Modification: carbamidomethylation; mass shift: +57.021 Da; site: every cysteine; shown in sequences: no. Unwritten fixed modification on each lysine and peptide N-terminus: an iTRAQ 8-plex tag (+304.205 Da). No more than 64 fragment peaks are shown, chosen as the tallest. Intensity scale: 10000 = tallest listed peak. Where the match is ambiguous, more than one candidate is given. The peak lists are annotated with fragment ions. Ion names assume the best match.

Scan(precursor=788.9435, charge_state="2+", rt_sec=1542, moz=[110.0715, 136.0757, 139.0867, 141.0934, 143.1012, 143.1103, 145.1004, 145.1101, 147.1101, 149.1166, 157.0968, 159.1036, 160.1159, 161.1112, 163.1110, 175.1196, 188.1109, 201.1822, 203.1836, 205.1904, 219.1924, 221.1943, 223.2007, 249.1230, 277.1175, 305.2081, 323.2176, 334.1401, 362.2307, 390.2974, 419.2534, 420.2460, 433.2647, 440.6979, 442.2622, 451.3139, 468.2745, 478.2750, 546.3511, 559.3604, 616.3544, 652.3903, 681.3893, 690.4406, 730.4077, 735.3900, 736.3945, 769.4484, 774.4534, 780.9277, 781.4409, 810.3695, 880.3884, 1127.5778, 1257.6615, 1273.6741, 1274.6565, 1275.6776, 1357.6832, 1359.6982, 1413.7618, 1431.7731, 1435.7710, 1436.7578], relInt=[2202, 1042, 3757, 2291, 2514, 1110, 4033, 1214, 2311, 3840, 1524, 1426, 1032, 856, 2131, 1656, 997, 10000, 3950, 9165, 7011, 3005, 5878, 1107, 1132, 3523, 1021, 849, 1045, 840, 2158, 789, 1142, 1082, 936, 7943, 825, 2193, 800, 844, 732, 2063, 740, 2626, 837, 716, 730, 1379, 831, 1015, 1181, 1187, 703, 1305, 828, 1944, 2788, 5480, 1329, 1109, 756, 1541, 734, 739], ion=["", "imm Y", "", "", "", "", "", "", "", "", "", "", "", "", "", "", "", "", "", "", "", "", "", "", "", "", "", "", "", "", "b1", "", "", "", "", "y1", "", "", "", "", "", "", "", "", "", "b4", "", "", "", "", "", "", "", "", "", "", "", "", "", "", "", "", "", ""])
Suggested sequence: NTQSIYDK, 60%; QAITENERRR, 5%; another sequence or form, 35%
Precursor neutral mass: 1575.872 Da

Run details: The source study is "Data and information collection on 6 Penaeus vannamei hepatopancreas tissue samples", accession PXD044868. Taxonomy: Penaeus vannamei. Proteins were subjected to digestion with trypsin. Acquired on Q Exactive HF.